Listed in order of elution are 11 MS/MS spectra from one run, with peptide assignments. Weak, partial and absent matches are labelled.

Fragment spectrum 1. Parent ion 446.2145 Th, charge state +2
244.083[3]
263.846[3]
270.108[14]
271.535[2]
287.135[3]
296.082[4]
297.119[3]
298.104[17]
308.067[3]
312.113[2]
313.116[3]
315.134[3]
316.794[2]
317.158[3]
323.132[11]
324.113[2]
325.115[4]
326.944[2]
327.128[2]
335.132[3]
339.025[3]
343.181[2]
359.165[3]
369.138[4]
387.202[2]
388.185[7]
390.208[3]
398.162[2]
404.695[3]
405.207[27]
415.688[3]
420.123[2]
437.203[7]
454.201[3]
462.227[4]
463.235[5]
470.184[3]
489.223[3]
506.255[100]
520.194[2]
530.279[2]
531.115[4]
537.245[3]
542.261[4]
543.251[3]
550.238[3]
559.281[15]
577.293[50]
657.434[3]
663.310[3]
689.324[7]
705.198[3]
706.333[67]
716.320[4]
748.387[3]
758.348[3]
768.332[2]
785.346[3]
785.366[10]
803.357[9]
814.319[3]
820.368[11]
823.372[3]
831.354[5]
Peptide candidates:
1) ANEATTER: 99%
Calculated monoisotopic mass: 890.4094 Da
Backbone bonds with an ion: 5 of 7
From protein: Large ribosomal subunit assembly factor BipA (bipA, A0A0H3C6J8)
Neutral mass: 890.414 Da
Assignments: 405.207 = y3+, 506.255 = y4+, 577.293 = y5+, 706.333 = y6+, 820.368 = y7+, 315.134 = b3+, 387.202 = y3-H2O+, 388.185 = y3-NH3+, 489.223 = y4-NH3+, 559.281 = y5-H2O+, 803.357 = y7-NH3+, 297.119 = b3-H2O+, 298.104 = b3-NH3+, 369.138 = b4-NH3+, 470.184 = b5-NH3+, 287.135 = a3+, 437.203 = parent-H2O++

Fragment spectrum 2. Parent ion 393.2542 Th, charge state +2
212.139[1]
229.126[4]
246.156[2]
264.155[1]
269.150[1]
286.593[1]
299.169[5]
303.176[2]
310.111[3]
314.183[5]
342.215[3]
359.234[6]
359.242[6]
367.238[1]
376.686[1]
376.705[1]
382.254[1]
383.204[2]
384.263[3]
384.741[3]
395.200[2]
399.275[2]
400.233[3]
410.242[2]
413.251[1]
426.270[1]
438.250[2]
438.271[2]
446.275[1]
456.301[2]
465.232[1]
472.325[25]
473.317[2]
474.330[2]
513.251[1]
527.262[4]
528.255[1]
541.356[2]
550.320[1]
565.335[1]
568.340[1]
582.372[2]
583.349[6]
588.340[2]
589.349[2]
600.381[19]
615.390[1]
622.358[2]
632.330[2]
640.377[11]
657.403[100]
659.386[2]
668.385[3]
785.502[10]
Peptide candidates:
1) KGQLLAR: 80%
2) KGQILAR: 20%
Neutral mass: 784.494 Da
Assignments, assuming the first: 246.156 = y2+, 359.242 = y3+, 472.325 = y4+, 600.381 = y5+, 657.403 = y6+, 314.183 = b3+, 229.126 = y2-NH3+, 342.215 = y3-NH3+, 583.349 = y5-NH3+, 640.377 = y6-NH3+, 410.242 = b4-NH3+, 384.741 = parent-NH3++, 785.502 = parent+, 299.169 = internal GQL, 426.270 = internal QLLA

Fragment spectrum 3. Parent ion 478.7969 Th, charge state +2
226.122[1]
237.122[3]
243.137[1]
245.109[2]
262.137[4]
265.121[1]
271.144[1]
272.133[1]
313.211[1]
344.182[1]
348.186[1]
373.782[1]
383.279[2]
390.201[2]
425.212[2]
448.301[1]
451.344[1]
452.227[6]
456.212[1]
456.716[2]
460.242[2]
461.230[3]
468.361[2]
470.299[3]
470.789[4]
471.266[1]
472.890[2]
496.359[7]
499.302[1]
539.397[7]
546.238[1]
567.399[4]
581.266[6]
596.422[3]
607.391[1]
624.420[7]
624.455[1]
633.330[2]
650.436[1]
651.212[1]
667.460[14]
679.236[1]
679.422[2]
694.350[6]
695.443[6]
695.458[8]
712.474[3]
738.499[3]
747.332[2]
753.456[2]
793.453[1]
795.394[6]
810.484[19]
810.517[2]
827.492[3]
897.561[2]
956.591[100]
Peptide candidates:
1) RLLLAGADK: 99%
Calculated monoisotopic mass: 955.5815 Da
Backbone bonds with an ion: 6 of 8
From protein: Imidazole glycerol phosphate synthase subunit HisF (hisF, B8GW15)
Neutral mass: 955.579 Da
Assignments: 262.137 = y2+, 390.201 = y4+, 461.230 = y5+, 383.279 = b3+, 496.359 = b4+, 567.399 = b5+, 624.420 = b6+, 695.458 = b7+, 810.484 = b8+, 245.109 = y2-NH3+, 607.391 = b6-NH3+, 793.453 = b8-NH3+, 596.422 = a6+, 667.460 = a7+, 956.591 = parent+

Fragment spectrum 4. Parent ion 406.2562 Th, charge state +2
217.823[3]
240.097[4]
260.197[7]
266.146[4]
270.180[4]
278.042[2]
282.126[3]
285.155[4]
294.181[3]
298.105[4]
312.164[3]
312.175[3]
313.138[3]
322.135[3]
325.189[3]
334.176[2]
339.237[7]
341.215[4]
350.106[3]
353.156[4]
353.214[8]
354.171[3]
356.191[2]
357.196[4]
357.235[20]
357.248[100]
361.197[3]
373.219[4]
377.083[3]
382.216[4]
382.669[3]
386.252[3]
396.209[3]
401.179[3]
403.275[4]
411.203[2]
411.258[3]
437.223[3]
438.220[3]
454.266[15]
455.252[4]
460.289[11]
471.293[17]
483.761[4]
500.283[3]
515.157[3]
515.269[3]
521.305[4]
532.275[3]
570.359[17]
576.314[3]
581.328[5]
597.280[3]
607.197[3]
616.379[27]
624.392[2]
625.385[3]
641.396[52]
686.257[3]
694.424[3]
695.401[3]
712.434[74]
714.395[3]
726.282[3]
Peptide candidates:
1) VAAVNPLK: 99%
Calculated monoisotopic mass: 810.4963 Da
Backbone bonds with an ion: 6 of 7
From protein: Glutathione S-transferase (CCNA_00260, A0A0H3C456)
Neutral mass: 810.498 Da
Assignments: 260.197 = y2+, 357.248 = y3+, 471.293 = y4+, 570.359 = y5+, 641.396 = y6+, 712.434 = y7+, 341.215 = b4+, 339.237 = y3-H2O+, 454.266 = y4-NH3+, 695.401 = y7-NH3+, 285.155 = internal AVN, 325.189 = internal NPL, 356.191 = internal AAVN

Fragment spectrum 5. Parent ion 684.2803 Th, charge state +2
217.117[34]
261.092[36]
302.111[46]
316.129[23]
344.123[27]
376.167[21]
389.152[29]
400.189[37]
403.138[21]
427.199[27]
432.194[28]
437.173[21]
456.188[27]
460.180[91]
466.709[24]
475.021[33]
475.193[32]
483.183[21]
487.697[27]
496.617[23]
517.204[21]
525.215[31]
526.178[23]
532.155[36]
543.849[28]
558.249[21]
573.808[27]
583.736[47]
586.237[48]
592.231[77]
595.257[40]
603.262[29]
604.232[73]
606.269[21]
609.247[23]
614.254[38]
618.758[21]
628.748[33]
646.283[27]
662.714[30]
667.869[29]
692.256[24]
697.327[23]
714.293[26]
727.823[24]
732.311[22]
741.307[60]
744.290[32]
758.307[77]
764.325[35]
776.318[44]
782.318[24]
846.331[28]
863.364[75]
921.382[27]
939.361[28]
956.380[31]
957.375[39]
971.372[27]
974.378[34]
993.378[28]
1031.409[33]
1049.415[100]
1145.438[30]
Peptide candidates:
1) EMTGGQTASEGWGG: 90%
Calculated monoisotopic mass: 1366.5459 Da
Backbone bonds with an ion: 6 of 13
From protein: Uncharacterized protein (CCNA_02676, A0A0H3CAD5)
Neutral mass: 1366.546 Da
Assignments: 376.167 = y4+, 592.231 = y6+, 764.325 = y8+, 261.092 = b2+, 604.232 = b6+, 776.318 = b8+, 863.364 = b9+, 1049.415 = b11+, 344.123 = b3-H2O+, 586.237 = b6-H2O+, 758.307 = b8-H2O+, 846.331 = b9-NH3+, 974.378 = b10-H2O+, 1031.409 = b11-H2O+, 460.180 = internal SEGW

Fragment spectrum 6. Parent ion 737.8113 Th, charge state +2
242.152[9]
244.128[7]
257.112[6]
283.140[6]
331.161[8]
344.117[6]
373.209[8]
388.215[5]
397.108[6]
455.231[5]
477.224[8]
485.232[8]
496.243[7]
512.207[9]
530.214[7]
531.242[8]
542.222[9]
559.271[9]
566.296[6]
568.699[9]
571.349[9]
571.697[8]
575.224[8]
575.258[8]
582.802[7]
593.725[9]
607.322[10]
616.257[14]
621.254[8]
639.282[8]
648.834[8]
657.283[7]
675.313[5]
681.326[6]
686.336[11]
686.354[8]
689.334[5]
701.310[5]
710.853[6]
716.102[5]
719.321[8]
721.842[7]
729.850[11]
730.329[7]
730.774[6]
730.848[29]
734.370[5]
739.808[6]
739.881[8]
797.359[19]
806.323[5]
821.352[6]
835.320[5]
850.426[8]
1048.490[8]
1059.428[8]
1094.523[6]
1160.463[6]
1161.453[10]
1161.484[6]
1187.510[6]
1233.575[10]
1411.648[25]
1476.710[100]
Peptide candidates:
1) SGVATDM(ox)SAYWDR: 90%
Calculated monoisotopic mass: 1473.6194 Da
Backbone bonds with an ion: 6 of 12
From protein: Methyltransferase (CCNA_03610, A0A0H3CDJ7)
Neutral mass: 1473.608 Da
Assignments: 639.282 = y4+, 797.359 = y6+, 1059.428 = y8+, 530.214 = y8++, 1160.463 = y9+, 616.257 = y10++, 244.128 = b3+, 531.242 = b6+, 657.283 = y11-NH3++, 701.310 = b8-CH4SO+

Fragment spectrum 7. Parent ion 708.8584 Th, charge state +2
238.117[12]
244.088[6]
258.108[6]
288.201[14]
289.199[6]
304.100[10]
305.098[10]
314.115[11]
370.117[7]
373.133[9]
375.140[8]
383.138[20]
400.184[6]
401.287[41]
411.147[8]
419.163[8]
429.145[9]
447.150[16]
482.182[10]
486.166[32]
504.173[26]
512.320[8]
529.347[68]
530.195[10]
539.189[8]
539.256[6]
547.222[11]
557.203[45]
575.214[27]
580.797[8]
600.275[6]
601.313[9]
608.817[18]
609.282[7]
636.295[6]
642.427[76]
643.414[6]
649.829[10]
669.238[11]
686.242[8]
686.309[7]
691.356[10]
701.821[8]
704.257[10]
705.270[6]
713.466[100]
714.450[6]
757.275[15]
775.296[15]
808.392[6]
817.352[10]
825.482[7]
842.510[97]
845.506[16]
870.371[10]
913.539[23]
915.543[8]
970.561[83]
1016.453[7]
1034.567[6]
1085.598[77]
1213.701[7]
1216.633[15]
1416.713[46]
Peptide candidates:
1) EAMDGAEALQILR: 99%
Calculated monoisotopic mass: 1415.7079 Da
Backbone bonds with an ion: 10 of 12
From protein: Single domain receiver protein CleC (cleC, A0A0H3CBT5)
Neutral mass: 1415.702 Da
Assignments: 288.201 = y2+, 401.287 = y3+, 529.347 = y4+, 642.427 = y5+, 713.466 = y6+, 842.510 = y7+, 913.539 = y8+, 970.561 = y9+, 1085.598 = y10+, 1216.633 = y11+, 608.817 = y11++, 447.150 = b4+, 504.173 = b5+, 575.214 = b6+, 704.257 = b7+, 775.296 = b8+, 1016.453 = b10+, 512.320 = y4-NH3+, 825.482 = y7-NH3+, 314.115 = b3-H2O+, 429.145 = b4-H2O+, 486.166 = b5-H2O+, 557.203 = b6-H2O+, 686.242 = b7-H2O+, 757.275 = b8-H2O+, 870.371 = b9-H2O+, 547.222 = a6+, 1416.713 = parent+, 258.108 = internal GAE, 373.133 = internal DGAE

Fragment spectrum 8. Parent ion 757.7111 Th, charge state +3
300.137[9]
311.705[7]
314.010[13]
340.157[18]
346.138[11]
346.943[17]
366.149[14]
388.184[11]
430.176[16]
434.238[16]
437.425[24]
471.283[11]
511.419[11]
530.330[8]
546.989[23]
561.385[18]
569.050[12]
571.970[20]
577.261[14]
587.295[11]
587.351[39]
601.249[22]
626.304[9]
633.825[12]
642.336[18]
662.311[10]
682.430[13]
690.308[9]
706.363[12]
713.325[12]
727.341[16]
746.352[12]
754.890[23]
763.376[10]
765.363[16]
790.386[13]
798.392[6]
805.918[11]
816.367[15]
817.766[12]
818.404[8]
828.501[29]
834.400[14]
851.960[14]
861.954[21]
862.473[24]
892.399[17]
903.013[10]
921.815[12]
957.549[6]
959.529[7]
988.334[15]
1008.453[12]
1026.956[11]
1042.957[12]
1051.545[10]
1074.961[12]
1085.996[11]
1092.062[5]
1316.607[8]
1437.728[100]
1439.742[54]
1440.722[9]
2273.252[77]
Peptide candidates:
1) SASAMTLTAPGPNDEQLGEILR: 90%
Calculated monoisotopic mass: 2270.1213 Da
Backbone bonds with an ion: 9 of 21
From protein: Putative NAD(P)H nitroreductase (CCNA_02736, A0A0H3CCZ5)
Neutral mass: 2270.111 Da
Assignments: 530.330 = y4+, 587.351 = y5+, 828.501 = y7+, 957.549 = y8+, 642.336 = y11++, 1437.728 = y13+, 754.890 = y14++, 861.954 = y16++, 662.311 = b7+, 763.376 = b8+, 834.400 = b9+, 682.430 = y6-H2O+, 633.825 = y11-NH3++, 430.176 = b5-H2O+

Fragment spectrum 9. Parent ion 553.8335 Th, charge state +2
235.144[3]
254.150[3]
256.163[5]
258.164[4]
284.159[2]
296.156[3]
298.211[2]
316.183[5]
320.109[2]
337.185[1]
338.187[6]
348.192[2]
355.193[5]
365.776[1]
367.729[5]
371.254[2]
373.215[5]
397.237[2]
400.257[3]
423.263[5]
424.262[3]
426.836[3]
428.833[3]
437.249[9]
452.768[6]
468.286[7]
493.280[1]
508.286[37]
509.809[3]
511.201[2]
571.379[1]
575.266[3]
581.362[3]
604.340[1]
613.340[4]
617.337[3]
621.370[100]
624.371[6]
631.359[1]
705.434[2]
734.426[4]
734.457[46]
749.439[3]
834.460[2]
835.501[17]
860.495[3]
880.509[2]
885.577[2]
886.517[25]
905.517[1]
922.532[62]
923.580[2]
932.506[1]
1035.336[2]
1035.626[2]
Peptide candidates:
1) ALSTLLAYVR: 99%
Calculated monoisotopic mass: 1105.6495 Da
Backbone bonds with an ion: 6 of 9
From protein: Aminoacyl-histidine dipeptidase (CCNA_03127, A0A0H3CE08)
Neutral mass: 1105.652 Da
Assignments: 437.249 = y3+, 508.286 = y4+, 621.370 = y5+, 734.457 = y6+, 367.729 = y6++, 835.501 = y7+, 922.532 = y8+, 604.340 = y5-NH3+, 452.768 = y8-H2O++, 254.150 = b3-H2O+, 355.193 = b4-H2O+, 581.362 = b6-H2O+, 298.211 = internal LLA, 348.192 = internal LAY

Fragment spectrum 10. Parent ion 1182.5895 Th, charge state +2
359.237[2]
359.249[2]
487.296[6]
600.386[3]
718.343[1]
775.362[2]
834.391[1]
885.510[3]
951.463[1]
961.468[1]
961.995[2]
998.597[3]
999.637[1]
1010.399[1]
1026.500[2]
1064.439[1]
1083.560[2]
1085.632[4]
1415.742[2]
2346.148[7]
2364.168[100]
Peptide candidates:
1) EAIEQFGSSDSGASLGDILGAALR: 90%
Calculated monoisotopic mass: 2363.1605 Da
Backbone bonds with an ion: 11 of 23
From protein: 30S ribosomal protein S1 (CCNA_03702, A0A0H3CCW5)
Neutral mass: 2363.164 Da
Assignments: 359.237 = y3+, 487.296 = y5+, 600.386 = y6+, 885.510 = y9+, 998.597 = y10+, 1085.632 = y11+, 1415.742 = y15+, 961.468 = y20++, 718.343 = b6+, 775.362 = b7+, 1064.439 = b10+, 2364.168 = parent+

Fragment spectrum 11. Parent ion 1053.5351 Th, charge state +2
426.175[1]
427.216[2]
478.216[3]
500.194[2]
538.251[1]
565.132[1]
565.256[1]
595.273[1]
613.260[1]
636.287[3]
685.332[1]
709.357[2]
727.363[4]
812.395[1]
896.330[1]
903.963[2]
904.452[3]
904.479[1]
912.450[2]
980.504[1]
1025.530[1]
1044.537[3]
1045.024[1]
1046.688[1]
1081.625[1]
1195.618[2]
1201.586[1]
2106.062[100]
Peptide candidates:
1) IGEPTDIANAVLYLASDESK: 90%
Calculated monoisotopic mass: 2105.0528 Da
Backbone bonds with an ion: 6 of 19
From protein: D-xylose 1-dehydrogenase (CCNA_00246, A0A0H3C5H2)
Neutral mass: 2105.056 Da
Assignments: 478.216 = y4+, 565.256 = y5+, 636.287 = y6+, 1025.530 = y9+, 1195.618 = y11+, 903.963 = y17++, 595.273 = b6-H2O+, 1044.537 = parent-H2O++, 1045.024 = parent-NH3++, 2106.062 = parent+

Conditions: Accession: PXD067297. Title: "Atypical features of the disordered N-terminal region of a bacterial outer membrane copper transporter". Material from Caulobacter vibrioides NA1000 was analysed. Sample details: strain: NA1000; medium: PYE. The proteins were cleaved with trypsin. MS/MS acquired on timsTOF Pro.